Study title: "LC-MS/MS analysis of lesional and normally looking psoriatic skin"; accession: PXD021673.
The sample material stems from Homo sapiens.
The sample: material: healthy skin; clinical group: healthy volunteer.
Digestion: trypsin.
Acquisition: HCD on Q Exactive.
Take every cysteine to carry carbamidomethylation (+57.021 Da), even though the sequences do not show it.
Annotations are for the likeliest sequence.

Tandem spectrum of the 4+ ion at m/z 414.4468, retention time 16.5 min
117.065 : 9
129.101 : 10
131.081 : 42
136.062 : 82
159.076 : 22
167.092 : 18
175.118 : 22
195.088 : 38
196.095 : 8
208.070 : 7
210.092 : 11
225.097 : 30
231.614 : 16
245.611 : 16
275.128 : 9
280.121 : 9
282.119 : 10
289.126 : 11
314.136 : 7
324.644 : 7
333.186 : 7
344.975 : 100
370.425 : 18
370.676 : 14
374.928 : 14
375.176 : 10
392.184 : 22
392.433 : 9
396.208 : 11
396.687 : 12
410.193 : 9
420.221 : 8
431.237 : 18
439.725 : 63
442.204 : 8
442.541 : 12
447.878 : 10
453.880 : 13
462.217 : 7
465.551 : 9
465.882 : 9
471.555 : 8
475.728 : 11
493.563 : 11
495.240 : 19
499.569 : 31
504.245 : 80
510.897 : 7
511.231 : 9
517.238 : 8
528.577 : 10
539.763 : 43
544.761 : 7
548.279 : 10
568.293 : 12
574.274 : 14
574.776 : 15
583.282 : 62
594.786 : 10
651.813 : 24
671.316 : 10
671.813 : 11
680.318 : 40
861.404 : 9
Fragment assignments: [(175.118, "y1"), (333.186, "y3"), (420.221, "y4"), (548.279, "y5"), (396.208, "y7^2"), (439.725, "y8^2"), (504.245, "y9^2"), (539.763, "y10^2"), (583.282, "y11^2"), (651.813, "y12^2"), (680.318, "y13^2"), (453.880, "y13^3"), (499.569, "y14^3"), (374.928, "y14^4"), (528.577, "y15^3"), (396.687, "y15^4"), (159.076, "b2"), (245.611, "b5^2"), (289.126, "b6^2"), (324.644, "b7^2"), (861.404, "y8-NH3"), (495.240, "y9-H2O^2"), (574.274, "y11-H2O^2"), (574.776, "y11-NH3^2"), (671.316, "y13-H2O^2"), (671.813, "y13-NH3^2"), (280.121, "b6-H2O^2"), (131.081, "a2"), (410.193, "parent-NH3^4"), (167.092, "internal HG-CO"), (195.088, "internal HG"), (225.097, "internal SH"), (282.119, "internal SHG"), (375.176, "y14^4 M+1")]
Plausible peptides:
* ASHGHSAESSRQSGTR	firm, 99%
Formula: C63H103N27O26
Calculated monoisotopic mass: 1653.7568 Da
Error: +0.8 ppm
Backbone bonds with an ion: 13 of 15
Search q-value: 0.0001
Precursor neutral mass: 1653.758 Da